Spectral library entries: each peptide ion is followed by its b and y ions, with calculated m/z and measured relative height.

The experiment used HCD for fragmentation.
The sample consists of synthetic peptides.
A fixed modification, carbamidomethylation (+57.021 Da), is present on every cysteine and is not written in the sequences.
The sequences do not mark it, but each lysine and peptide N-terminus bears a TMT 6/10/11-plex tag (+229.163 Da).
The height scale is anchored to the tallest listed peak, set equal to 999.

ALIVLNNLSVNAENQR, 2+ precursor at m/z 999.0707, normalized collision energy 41
  175.119;180 (y1)
  301.207;819 (b1)
  303.178;60 (y2)
  414.291;999 (b2)
  417.220;160 (y3)
  527.375;709 (b3)
  546.263;40 (y4)
  617.300;60 (y5)
  626.444;410 (b4)
  731.343;60 (y6)
  739.528;140 (b5)
  830.411;40 (y7)
  853.571;80 (b6)
  917.444;90 (y8)
  967.614;70 (b7)
  1030.528;50 (y9)
  1080.698;20 (b8)
  1144.571;60 (y10)
  1167.730;10 (b9)
  1258.613;100 (y11)
  1371.698;110 (y12)
  1470.766;80 (y13)
  1583.850;40 (y14)
  1696.934;20 (y15)

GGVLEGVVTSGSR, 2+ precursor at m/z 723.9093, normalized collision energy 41
  175.119;670 (y1)
  262.151;71 (y2)
  287.192;188 (b1)
  319.172;118 (y3)
  344.213;447 (b2)
  406.204;129 (y4)
  443.282;694 (b3)
  507.252;165 (y5)
  556.366;435 (b4)
  606.321;129 (y6)
  685.408;388 (b5)
  705.389;47 (y7)
  742.430;999 (b6)
  762.410;552 (y8)
  841.498;576 (b7)
  891.453;141 (y9)
  940.567;153 (b8)
  1004.537;165 (y10)
  1041.614;35 (b9)
  1103.605;24 (y11)
  1160.627;71 (y12)

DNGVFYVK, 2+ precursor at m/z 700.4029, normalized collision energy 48
  345.197;729 (b1)
  376.276;569 (y1)
  459.240;420 (b2)
  475.344;250 (y2)
  516.262;999 (b3)
  615.330;659 (b4)
  638.407;130 (y3)
  762.398;290 (b5)
  785.476;80 (y4)
  925.462;60 (b6)

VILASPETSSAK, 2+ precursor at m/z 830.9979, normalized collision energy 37
  329.239;999 (b1)
  376.276;330 (y1)
  442.323;849 (b2)
  447.313;190 (y2)
  474.764;20 (y7++)
  534.345;180 (y3)
  555.407;679 (b3)
  621.377;190 (y4)
  626.444;569 (b4)
  713.476;390 (b5)
  722.425;230 (y5)
  851.467;50 (y6)
  939.571;50 (b7)
  948.520;619 (y7)
  1035.552;330 (y8)
  1040.619;30 (b8)
  1106.589;260 (y9)
  1127.651;20 (b9)
  1214.683;20 (b10)
  1219.673;180 (y10)
  1285.720;20 (b11)
  1332.757;150 (y11)

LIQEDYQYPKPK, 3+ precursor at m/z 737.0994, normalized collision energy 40
  343.254;529 (b1)
  376.276;130 (y1)
  415.797;20 (y3++)
  456.338;370 (b2)
  464.323;310 (y4++)
  473.328;999 (y2)
  545.855;100 (y5++)
  584.397;210 (b3)
  609.884;10 (y6++)
  691.416;60 (y7++)
  713.440;140 (b4)
  748.929;10 (y8++)
  828.466;699 (b5)
  830.586;40 (y3)
  868.985;50 (b10++)
  877.480;20 (y10++)
  927.639;300 (y4)
  934.022;10 (y11++)
  991.530;190 (b6)
  1090.703;80 (y5)
  1119.588;240 (b7)
  1218.761;10 (y6)
  1282.652;100 (b8)

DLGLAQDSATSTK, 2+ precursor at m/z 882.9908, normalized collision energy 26
  345.197;500 (b1)
  458.281;250 (b2)
  628.387;500 (b4)
  699.424;250 (b5)
  823.472;999 (y6)
  827.482;250 (b6)
  938.499;250 (y7)
  942.509;749 (b7)
  1066.558;250 (y8)
  1137.595;500 (y9)
  1307.700;250 (y11)
  1420.785;250 (y12)

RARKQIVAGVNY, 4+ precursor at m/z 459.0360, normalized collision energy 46
  182.081;819 (y1)
  193.639;20 (b1++)
  296.124;60 (y2)
  324.227;60 (b4+++)
  366.914;420 (b5+++)
  386.271;120 (b1)
  404.608;430 (b6+++)
  437.631;539 (b7+++)
  457.308;200 (b2)
  461.310;659 (b8+++)
  480.317;999 (b9+++)
  485.837;30 (b4++)
  513.340;130 (b10+++)
  549.867;180 (b5++)
  551.354;90 (b11+++)
  606.409;180 (b6++)
  613.410;80 (b3)
  655.943;160 (b7++)
  691.461;190 (b8++)
  719.972;360 (b9++)

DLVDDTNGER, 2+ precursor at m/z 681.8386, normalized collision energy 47
  175.119;769 (y1)
  304.162;80 (y2)
  345.197;999 (b1)
  361.183;120 (y3)
  458.281;480 (b2)
  475.226;80 (y4)
  557.350;190 (b3)
  576.274;470 (y5)
  672.377;290 (b4)
  691.301;220 (y6)
  787.404;320 (b5)
  806.328;30 (y7)
  888.451;20 (b6)
  905.396;40 (y8)
  1002.494;20 (b7)
  1018.480;70 (y9)

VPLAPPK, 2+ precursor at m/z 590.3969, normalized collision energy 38
  329.239;999 (b1)
  376.276;390 (y1)
  426.291;50 (b2)
  473.328;220 (y2)
  539.375;100 (b3)
  570.381;989 (y3)
  610.413;180 (b4)
  641.418;210 (y4)
  754.502;20 (y5)
  851.555;330 (y6)

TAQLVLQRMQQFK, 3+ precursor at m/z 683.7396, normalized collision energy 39
  331.218;410 (b1)
  376.276;669 (y1)
  402.255;340 (b2)
  523.344;370 (y2)
  530.314;999 (b3)
  533.805;20 (y6++)
  570.359;100 (b8++)
  597.834;20 (y7++)
  643.398;959 (b4)
  651.403;220 (y3)
  654.376;60 (y8++)
  699.908;50 (b10++)
  703.911;60 (y9++)
  742.466;669 (b5)
  760.453;100 (y10++)
  763.937;70 (b11++)
  779.461;180 (y4)
  824.482;60 (y11++)
  855.550;280 (b6)
  860.000;110 (y12++)
  910.502;330 (y5)
  983.609;100 (b7)
  1194.661;40 (y7)
  1307.745;50 (y8)
  1406.814;50 (y9)